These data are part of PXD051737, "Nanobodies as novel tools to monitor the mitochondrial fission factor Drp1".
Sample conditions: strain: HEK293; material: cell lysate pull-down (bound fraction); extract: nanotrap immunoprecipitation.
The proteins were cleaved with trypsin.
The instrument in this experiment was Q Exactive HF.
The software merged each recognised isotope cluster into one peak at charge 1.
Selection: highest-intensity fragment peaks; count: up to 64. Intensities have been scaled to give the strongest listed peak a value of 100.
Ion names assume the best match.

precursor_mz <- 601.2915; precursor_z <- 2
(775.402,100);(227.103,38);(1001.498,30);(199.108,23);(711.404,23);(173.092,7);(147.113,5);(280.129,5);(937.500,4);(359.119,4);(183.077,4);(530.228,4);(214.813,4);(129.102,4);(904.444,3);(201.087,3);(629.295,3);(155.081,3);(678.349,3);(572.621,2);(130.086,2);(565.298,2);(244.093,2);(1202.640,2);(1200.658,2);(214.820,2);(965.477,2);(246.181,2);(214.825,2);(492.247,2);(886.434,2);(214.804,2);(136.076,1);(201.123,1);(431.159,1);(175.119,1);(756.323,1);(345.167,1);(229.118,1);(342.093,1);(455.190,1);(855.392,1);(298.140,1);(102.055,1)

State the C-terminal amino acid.
Lysine, written K.

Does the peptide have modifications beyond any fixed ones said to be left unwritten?
Yes, the peptide carries oxidation on M7.

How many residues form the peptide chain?
Length: 11 residues.

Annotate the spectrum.
a1 at 102.055; y1-H2O at 129.102; y1-NH3 at 130.086; y1 at 147.113; internal-PG at 155.081; a2 at 173.092; b2-H2O at 183.077; internal-PE-CO at 199.108; b2 at 201.087; internal-EV-CO at 201.123; internal-PE at 227.103; internal-EV at 229.118; y2 at 246.181; b3-H2O at 280.129; b3 at 298.140; internal-EPGM[+15.9949] at 431.159; y9-H2O++ at 492.247; internal-PGM[+15.9949]EV at 530.228; internal-PGM[+15.9949]EVV at 629.295; y6 at 678.349; y7-CH4SO at 711.404; y7 at 775.402; y8-H2O at 886.434; y8 at 904.444; y9-CH4SO at 937.500; y9 at 1001.498

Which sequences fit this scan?
EAPEPGM[+15.9949]EVVK, probability 0.99